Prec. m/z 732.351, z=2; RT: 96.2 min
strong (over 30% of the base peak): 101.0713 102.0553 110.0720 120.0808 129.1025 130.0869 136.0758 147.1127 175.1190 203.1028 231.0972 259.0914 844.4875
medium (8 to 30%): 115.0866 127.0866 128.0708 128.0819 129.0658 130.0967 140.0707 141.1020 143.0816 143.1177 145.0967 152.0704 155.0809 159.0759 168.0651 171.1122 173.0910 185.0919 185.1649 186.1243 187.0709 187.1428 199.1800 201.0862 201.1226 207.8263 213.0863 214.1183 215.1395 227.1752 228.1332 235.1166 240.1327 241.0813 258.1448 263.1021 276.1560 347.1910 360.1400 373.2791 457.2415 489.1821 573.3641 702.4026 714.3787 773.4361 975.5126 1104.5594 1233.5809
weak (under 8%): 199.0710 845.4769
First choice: TEEEMAAEAEILK
Conf.: very strong, 99%
Other possibilities: none in contention
Formula: C61H102N14O25S | Share of listed intensity explained: 42% | Protein match: Bis(5'-adenosyl)-triphosphatase (FHIT, A0A674GWG7) | Taxon: Taeniopygia guttata | Observed mass: 1462.687 Da
Interpreted peaks:
147.11: y1
373.28: y3
573.36: y5
702.40: y6
773.44: y7
844.49: y8
975.51: y9
1104.56: y10
231.10: b2
360.14: b3
489.18: b4
129.10: y1-H2O
130.09: y1-NH3
213.09: b2-H2O
203.10: a2
102.06: immonium E

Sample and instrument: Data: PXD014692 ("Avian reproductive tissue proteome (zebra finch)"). Derived from Taeniopygia guttata. Recorded for this sample: run type: fraction series; extract: RIPA buffer protein extract, SDS-PAGE in-gel tryptic digest. The peptides come from proteins digested with trypsin. The peptide ions were fragmented by HCD; the mass spectrometer was Q Exactive.